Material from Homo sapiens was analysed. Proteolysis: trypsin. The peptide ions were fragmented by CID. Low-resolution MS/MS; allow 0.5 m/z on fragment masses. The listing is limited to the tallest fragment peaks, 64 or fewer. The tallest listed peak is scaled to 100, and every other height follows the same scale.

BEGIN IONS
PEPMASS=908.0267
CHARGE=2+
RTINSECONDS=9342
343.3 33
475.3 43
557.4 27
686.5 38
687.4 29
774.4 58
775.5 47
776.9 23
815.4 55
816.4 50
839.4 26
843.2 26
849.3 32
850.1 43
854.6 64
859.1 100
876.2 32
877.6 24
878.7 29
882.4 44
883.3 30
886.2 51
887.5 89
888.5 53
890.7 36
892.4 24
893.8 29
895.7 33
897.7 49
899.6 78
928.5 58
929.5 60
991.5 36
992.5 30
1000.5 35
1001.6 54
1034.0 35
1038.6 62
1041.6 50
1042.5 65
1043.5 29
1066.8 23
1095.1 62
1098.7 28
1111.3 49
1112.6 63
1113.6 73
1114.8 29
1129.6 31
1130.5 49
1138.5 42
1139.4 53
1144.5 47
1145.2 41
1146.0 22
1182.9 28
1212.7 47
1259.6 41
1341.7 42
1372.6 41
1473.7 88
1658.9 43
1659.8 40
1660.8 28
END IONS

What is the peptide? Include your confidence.
(tmt)-LTLEELLAVEAGATR
Estimated confidence: 99%

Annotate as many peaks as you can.
343.3 [b1], 475.3 [y5], 557.4 [b3], 686.5 [b4 or y13²⁺], 774.4 [y8], 815.4 [b5], 887.5 [y9], 888.5 [y9 isotope], 928.5 [b6], 1000.5 [y10], 1041.6 [b7], 1112.6 [b8], 1129.6 [y11]

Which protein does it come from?
U8 snoRNA-decapping enzyme (NUDT16, Q96DE0), residues 115 to 129.

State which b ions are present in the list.
b1, b3, b5, b6, b7 and b8.